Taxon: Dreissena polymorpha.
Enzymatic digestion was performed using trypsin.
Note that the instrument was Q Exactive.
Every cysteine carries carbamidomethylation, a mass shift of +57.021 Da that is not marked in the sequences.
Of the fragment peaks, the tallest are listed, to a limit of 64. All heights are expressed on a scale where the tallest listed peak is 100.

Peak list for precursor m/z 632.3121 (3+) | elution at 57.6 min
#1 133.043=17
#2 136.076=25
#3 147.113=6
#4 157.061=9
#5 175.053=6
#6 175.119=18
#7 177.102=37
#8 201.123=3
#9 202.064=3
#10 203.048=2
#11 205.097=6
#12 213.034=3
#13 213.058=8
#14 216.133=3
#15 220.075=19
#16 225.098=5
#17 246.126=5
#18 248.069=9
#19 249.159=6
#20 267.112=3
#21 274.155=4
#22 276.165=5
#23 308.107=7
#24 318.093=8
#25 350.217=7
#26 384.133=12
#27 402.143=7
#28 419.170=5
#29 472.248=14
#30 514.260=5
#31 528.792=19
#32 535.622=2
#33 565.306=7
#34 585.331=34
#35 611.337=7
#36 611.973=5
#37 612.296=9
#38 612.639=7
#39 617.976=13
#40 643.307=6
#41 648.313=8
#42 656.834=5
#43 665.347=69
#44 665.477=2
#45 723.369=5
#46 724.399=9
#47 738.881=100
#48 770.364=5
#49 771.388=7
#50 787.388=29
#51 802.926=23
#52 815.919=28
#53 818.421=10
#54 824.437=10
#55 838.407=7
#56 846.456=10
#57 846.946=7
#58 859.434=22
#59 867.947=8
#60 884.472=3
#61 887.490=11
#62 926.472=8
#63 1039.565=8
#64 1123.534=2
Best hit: CSK[+43.0058]FCLIRPLCQNR, 0.90
Modifications: carbamylation on K3; Formula: C78H131N27O22S3; Calculated mass: 1893.9124 Da; Precursor error: +1.1 ppm; Explained intensity: 55%; Backbone bonds with an ion: 9 of 13; Protein: Uncharacterized protein (DPMN_181099, A0A9D4DCV8); Order taken from the database: P9-N13
Fragment ions:
m/z 133.043: a1
m/z 175.119: y1
m/z 220.075: a2
m/z 248.069: b2
m/z 308.107: int(FC)
m/z 402.143: b3-NH3
m/z 419.170: b3
m/z 472.248: y7++
m/z 528.792: y8++
m/z 585.331: y9++
m/z 656.834: y10-NH3++
m/z 665.347: y10++
m/z 738.881: y11++
m/z 770.364: y6-NH3
m/z 787.388: y6
m/z 815.919: y12-NH3++
m/z 824.437: y12++
m/z 859.434: y13-NH3++
m/z 867.947: y13++